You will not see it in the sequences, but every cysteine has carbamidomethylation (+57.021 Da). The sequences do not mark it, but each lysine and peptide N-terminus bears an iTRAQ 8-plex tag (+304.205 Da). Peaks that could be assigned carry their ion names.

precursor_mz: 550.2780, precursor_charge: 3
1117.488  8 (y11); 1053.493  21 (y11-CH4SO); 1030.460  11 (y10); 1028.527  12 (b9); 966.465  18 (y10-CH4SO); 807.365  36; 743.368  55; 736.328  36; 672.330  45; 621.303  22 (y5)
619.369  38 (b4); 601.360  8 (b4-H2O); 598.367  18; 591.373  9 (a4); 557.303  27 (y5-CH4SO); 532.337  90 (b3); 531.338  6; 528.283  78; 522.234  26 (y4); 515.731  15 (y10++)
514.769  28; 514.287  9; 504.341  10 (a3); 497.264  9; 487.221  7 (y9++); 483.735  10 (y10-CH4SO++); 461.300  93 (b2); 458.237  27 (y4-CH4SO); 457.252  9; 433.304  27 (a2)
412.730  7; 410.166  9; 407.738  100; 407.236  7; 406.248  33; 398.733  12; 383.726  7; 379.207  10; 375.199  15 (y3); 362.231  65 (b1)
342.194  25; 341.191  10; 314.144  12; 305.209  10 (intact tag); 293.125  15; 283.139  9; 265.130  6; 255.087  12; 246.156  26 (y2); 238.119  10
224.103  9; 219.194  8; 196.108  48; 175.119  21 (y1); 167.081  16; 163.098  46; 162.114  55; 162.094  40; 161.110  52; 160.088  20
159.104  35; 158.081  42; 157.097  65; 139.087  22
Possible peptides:
* GVASGSPAN[Ammonia-loss]VM[Oxidation]EAR (prob. 0.70)
Observed mass: 1647.812 Da

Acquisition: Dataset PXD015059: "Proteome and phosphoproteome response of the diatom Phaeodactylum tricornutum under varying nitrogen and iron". Species sampled: Phaeodactylum tricornutum. Conditions of this sample: material: cells. Proteolytic enzyme: trypsin. Data acquired on LTQ Orbitrap Velos.